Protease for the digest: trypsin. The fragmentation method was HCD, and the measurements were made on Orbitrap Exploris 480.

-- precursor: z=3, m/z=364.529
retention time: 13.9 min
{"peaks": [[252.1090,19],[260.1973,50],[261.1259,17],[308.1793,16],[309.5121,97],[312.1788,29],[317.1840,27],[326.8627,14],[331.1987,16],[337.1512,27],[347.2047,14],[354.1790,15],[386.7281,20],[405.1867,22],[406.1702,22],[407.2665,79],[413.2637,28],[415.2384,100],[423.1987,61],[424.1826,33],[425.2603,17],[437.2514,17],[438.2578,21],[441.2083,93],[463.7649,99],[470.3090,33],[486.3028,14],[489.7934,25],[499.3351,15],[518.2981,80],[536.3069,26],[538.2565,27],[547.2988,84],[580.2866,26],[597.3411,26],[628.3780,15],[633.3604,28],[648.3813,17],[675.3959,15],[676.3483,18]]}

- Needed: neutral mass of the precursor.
  M = (m/z − 1.00728) × 3 = 1090.565 Da.

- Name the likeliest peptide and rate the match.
  - ENKSPEFLK (confidence 0.99)

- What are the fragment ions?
  441.2083 b4-H2O; 518.2981 y4-H2O; 407.2665 y3; 260.1973 y2; 633.3604 y5; 538.2565 b5-H2O; 317.1840 y5^2; 536.3069 y4; 308.1793 y5-H2O^2; 354.1790 b3-H2O